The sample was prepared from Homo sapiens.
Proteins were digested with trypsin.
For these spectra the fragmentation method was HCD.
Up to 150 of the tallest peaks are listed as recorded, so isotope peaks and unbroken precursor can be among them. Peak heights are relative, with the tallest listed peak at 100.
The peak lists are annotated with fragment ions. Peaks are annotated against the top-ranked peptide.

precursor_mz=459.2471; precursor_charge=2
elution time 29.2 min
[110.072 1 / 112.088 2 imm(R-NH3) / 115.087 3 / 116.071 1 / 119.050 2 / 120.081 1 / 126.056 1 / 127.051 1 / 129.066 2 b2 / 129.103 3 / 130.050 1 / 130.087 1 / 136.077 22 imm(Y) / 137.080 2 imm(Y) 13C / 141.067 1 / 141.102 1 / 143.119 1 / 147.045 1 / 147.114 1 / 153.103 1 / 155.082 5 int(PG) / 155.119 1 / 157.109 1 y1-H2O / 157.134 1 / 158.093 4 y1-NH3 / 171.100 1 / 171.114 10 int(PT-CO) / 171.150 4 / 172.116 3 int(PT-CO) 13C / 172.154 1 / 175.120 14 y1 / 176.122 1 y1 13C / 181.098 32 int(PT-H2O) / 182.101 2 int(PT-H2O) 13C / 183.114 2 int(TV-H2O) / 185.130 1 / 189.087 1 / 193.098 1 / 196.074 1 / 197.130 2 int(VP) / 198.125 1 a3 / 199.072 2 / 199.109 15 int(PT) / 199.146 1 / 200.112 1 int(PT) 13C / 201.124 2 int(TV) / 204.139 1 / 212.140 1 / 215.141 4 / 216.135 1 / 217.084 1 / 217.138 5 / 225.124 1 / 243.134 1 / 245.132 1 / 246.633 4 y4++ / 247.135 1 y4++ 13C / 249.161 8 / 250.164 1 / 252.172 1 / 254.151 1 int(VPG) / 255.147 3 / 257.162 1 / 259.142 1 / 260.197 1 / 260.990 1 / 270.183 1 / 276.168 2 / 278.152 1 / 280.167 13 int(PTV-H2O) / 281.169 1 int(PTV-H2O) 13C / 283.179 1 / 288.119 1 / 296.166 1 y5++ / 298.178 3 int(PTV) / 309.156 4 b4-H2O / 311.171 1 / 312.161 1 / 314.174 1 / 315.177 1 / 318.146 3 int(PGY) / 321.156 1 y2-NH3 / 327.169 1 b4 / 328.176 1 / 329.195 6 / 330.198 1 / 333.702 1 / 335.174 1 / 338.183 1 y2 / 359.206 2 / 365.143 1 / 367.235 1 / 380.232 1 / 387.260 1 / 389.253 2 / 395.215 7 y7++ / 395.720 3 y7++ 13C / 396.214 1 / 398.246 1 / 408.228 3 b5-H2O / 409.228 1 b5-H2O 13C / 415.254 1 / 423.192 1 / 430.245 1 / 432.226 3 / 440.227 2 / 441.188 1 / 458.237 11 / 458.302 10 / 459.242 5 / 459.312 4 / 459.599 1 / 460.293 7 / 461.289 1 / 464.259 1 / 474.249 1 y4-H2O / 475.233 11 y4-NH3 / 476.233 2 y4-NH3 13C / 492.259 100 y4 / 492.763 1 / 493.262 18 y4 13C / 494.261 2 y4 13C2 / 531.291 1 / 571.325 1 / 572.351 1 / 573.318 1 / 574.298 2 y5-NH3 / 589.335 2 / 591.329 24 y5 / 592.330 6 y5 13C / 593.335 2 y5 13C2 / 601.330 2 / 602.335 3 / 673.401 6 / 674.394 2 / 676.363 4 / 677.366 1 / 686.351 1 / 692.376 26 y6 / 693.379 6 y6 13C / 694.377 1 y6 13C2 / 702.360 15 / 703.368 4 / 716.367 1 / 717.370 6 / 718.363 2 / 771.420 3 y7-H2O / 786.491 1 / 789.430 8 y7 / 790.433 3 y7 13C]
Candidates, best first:
  GAPTVPGYR, 0.99
Elemental formula: C41H64N12O12 | Calculated mass: 916.4767 Da | Matched intensity: 68% | Protein match: KH domain-containing, RNA-binding, signal transduction-associated protein 2 (KHDRBS2, Q5VWX1) | Protein's organism: Homo sapiens | Precursor neutral mass: 916.480 Da | Order not fixed by the main ion series: G1-A2, P6-G7